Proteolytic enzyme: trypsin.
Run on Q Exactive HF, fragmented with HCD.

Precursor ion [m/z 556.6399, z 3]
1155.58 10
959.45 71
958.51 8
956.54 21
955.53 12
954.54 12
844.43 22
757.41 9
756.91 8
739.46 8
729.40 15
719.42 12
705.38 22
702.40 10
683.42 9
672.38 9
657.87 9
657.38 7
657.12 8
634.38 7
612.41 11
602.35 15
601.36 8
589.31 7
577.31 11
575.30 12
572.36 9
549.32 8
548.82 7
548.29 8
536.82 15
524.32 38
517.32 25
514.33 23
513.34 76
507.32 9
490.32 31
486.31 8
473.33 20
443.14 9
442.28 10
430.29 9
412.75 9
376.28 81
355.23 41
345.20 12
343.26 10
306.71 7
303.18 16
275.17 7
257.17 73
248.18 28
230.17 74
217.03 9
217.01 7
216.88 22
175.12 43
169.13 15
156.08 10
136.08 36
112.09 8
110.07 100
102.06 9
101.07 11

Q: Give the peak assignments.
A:
mz,ion
376.28,y1
513.34,y2
257.17,y2²⁺
612.41,y3
306.71,y3²⁺
355.23,y4²⁺
412.75,y5²⁺
343.26,b1
430.29,b2
517.32,b3
729.40,b5
844.43,b6
959.45,b7
1155.58,b9
443.14,internal PDDD
110.07,immonium H
230.17,tag ion

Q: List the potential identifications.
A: [+229.1629]-LSSPDDDPVHK[+229.1629] 99%

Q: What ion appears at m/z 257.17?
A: At m/z 257.17 the ion is y2²⁺, which denotes the last 2 residues (HK), charge 2+.

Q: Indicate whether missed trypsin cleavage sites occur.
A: There are none.